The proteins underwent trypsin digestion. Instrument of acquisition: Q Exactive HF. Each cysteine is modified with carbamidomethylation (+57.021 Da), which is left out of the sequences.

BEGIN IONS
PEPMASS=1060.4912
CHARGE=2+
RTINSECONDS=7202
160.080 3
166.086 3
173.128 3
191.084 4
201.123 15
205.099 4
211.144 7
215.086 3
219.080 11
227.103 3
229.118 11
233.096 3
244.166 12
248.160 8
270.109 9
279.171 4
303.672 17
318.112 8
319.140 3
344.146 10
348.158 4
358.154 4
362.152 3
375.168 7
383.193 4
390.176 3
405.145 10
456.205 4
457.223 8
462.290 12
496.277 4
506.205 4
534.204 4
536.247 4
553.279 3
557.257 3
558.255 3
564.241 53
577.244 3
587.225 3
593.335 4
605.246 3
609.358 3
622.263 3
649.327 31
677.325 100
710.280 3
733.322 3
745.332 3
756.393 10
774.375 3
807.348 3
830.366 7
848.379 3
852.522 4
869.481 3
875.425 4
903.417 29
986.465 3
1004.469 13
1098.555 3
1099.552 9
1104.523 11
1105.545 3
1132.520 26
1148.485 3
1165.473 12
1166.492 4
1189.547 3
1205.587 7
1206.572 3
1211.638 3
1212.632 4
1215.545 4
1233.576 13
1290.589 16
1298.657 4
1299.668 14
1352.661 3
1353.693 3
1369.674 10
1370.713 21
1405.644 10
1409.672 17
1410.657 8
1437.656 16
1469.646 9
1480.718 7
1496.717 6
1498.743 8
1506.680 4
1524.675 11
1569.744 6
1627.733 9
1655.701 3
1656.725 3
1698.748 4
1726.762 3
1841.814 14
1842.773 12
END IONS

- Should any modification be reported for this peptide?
  No, nothing to report.

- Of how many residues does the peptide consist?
  It contains 18 residues.

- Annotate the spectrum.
  166.086: y1, 279.171: y2, 830.366: y7, 564.241: b4, 677.325: b5, 774.375: b6, 903.417: b7, 1004.469: b8, 1132.520: b9, 1233.576: b10, 1290.589: b11, 1437.656: b12, 1524.675: b13, 1726.762: b15, 1841.814: b16, 986.465: b8-H2O, 558.255: b9-NH3++, 1215.545: b10-H2O, 1506.680: b13-H2O, 536.247: a4, 649.327: a5, 875.425: a7, 1104.523: a9, 1409.672: a12, 318.112: int MAD, 405.145: int SMAD, 456.205: int PETQ, 557.257: int PETQT

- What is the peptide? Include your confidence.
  {"RDYELPETQTGFSMADLF": "99%"}

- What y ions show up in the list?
  y1, y2 and y7.

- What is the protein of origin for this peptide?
  30S ribosomal protein S1 (rpsA, A0AAX1K3H4), residues 377 to 394.

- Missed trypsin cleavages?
  1 missed, following R1.